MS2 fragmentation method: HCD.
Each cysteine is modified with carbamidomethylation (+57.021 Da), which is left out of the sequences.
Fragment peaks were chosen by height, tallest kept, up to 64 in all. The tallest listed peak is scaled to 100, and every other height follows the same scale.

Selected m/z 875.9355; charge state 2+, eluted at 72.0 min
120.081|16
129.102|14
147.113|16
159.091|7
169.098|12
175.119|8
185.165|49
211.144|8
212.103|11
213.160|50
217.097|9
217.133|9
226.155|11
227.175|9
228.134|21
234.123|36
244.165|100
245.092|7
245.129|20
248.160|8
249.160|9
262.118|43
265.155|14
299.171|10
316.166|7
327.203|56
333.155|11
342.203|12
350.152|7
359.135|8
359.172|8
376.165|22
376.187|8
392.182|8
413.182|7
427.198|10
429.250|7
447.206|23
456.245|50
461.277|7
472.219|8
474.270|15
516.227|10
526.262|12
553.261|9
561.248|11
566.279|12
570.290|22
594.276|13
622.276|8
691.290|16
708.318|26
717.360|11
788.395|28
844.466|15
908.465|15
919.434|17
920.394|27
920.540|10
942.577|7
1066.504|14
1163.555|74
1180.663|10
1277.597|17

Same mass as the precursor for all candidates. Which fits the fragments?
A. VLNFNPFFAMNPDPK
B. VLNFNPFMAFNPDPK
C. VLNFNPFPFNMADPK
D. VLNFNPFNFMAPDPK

VLNFNPFMAFNPDPK, listed as B. b and y ions matched to peaks: 11 for A, 13 for B, 9 for C and 10 for D.

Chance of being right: 99%
Fragment matches:
147.113: y1
244.165: y2
456.245: y4
570.290: y5
717.360: y6
788.395: y7
919.434: y8
1066.504: y9
1163.555: y10
1277.597: y11
213.160: b2
327.203: b3
474.270: b4
129.102: y1-H2O
226.155: y2-H2O
553.261: y5-NH3
185.165: a2
212.103: int(NP)
217.133: int(PF-CO)
228.134: int(LN)
234.123: int(NF-CO)
245.129: int(PF)
262.118: int(NF)
333.155: int(AFN)
350.152: int(FMA)
359.172: int(FNP)
447.206: int(PFMA)
594.276: int(PFMAF)
708.318: int(PFMAFN)
120.081: Imm-F